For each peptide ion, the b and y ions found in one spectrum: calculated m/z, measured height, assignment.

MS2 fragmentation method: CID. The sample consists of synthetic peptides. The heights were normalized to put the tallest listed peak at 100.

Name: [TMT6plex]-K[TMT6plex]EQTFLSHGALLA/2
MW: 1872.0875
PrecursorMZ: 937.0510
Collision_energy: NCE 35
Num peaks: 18
579.3193 3 y11^2
581.3406 2 y6
587.4281 3 b1
603.3683 5 b6^2
646.8843 6 b7^2
668.3726 2 y7
715.4138 15 b8^2
716.4707 5 b2
743.9246 29 b9^2
779.4431 76 b10^2
781.4567 1 y8
835.9852 100 b11^2
844.5293 3 b3
892.5272 91 b12^2
1029.5728 1 y10
1092.6454 4 b5
1205.7294 8 b6
1292.7615 6 b7

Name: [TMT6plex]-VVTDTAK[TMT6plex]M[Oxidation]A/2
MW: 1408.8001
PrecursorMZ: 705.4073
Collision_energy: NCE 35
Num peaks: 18
329.2386 32 b1
428.3070 24 b2
441.2336 1 y6^2
491.7575 1 y7^2
529.3547 14 b3
541.2917 2 y8^2
587.3658 71 b7^2
594.3483 10 y3
644.3817 100 b4
660.8835 39 b8^2
665.3854 10 y4
745.4293 9 b5
766.4330 50 y5
816.4664 12 b6
881.4600 9 y6
982.5077 27 y7
1081.5760 33 y8
1173.7244 3 b7

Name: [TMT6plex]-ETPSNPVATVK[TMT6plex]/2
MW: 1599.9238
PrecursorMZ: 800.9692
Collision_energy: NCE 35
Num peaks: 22
359.2128 34 b1
376.2757 35 y1
422.2787 3 y6^2
460.2605 55 b2
475.3441 24 y2
571.3425 2 y9^2
576.3918 44 y3
621.8664 5 y10^2
644.3453 11 b4
647.4290 46 y4
746.4974 7 y5
758.3882 77 b5
843.5501 100 y6
855.4410 9 b6
954.5094 29 b7
957.5930 16 y7
1025.5465 24 b8
1044.6251 9 y8
1126.5941 12 b9
1141.6779 89 y9
1225.6626 20 b10
1242.7255 27 y10